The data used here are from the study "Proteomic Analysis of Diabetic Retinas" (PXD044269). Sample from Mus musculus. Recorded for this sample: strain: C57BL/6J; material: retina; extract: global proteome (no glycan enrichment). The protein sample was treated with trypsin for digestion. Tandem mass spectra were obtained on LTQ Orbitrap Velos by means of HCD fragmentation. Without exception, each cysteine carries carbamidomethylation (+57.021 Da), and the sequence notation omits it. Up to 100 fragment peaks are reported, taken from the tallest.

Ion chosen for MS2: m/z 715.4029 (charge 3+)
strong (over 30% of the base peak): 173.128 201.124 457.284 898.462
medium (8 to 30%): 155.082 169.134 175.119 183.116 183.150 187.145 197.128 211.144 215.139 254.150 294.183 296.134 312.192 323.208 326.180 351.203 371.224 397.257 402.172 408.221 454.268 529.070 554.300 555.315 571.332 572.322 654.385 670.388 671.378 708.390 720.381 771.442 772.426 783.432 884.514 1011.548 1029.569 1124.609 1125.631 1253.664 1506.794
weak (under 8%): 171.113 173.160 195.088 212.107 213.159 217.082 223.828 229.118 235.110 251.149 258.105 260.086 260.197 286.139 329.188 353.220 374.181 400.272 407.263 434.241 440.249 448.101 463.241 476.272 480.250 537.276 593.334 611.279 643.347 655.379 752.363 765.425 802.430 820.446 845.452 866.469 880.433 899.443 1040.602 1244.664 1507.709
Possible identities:
1) TVLGIGPGPVELIDEVTGHLK	0.99
Matched intensity: 41%
Cleavages seen: 14 of 20
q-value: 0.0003
Protein: Peptidyl-tRNA hydrolase 2, mitochondrial (Ptrh2, Q8R2Y8)
Residues: 159-179
Organism: Mus musculus
Residues the ladder does not order: T1-V2, L3-G4, I5-G6, G8-V10, L20-K21
What each peak is: {"173.128": "a2", "183.116": "b2-H2O", "201.124": "b2", "254.150": "int. GPV", "260.197": "y2", "296.134": "int. TGH", "351.203": "int. PGPV", "353.220": "b4-H2O", "371.224": "b4", "397.257": "y3", "454.268": "y4", "554.300": "y10-NH3²⁺", "555.315": "y5", "654.385": "y6", "765.425": "y7-H2O", "783.432": "y7", "802.430": "y15²⁺", "880.433": "y8-H2O", "898.462": "y8", "1011.548": "y9", "1124.609": "y10", "1253.664": "y11", "1506.794": "y14"}